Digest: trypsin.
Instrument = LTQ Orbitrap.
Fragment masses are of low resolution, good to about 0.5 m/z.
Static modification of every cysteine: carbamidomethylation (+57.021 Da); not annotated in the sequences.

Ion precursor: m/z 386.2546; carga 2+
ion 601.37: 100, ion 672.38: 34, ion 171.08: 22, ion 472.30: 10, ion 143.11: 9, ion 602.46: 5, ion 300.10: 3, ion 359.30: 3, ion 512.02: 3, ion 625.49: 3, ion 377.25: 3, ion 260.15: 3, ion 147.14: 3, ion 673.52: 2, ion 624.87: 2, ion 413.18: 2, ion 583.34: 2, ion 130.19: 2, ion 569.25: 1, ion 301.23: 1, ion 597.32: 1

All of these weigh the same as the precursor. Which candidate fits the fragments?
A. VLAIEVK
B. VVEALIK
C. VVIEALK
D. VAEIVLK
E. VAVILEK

D
Looking at matched b and y ions, we get 3 for A, 5 for B, 5 for C, 12 for D and 6 for E.

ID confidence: 98%
Labelled peaks: y1 = 147.14; y2 = 260.15; y3 = 359.30; y4 = 472.30; y5 = 601.37; y6 = 672.38; b2 = 171.08; b3 = 300.10; b4 = 413.18; b6 = 625.49; y5-H2O = 583.34; a2 = 143.11; precursor-H2O++ = 377.25; y5 isotope = 602.46; y6 isotope = 673.52